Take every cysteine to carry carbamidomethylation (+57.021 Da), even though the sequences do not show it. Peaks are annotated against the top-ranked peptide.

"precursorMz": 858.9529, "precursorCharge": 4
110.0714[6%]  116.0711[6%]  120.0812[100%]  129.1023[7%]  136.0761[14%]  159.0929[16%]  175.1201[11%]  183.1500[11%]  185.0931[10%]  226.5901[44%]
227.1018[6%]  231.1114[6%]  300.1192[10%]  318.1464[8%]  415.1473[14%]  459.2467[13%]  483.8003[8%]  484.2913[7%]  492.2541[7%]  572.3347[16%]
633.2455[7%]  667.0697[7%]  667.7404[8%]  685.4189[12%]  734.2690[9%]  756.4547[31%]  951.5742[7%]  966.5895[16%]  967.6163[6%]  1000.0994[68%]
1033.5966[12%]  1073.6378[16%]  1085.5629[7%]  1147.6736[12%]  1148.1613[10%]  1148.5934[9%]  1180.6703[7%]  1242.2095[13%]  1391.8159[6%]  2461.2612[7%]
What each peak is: y(1) +R at 175.1201, y(3) +FH at 459.2467, y(4) +I at 572.3347, y(5) +L at 685.4189, y(6) +A at 756.4547, y(8) +PI at 966.5895, y(8)++ at 483.8003, y(16)++ at 951.5742, y(17)++ +P at 1000.0994, y(17)+++ at 667.0697, y(18)++ +F at 1073.6378, b(7) at 734.2690, PS internal at 185.0931, PE internal at 227.1018, DPS internal at 300.1192, DPSD internal at 415.1473, immonium H at 110.0714, immonium F at 120.0812
Best hit: GDPSDDFAFSTFFPELLRPVIDPIALIFHR
Confidence: highly likely
Calculated monoisotopic mass: 3431.7554 Da | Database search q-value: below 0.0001 | Residues whose order the peaks leave open: G1-F7, A8-F12, E15-D22, P23-I24, F28-H29

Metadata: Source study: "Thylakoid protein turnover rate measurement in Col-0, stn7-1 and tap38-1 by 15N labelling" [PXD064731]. Organism of origin: Arabidopsis thaliana. Protease used: trypsin. Spectra were recorded on Orbitrap Exploris 240 using HCD fragmentation.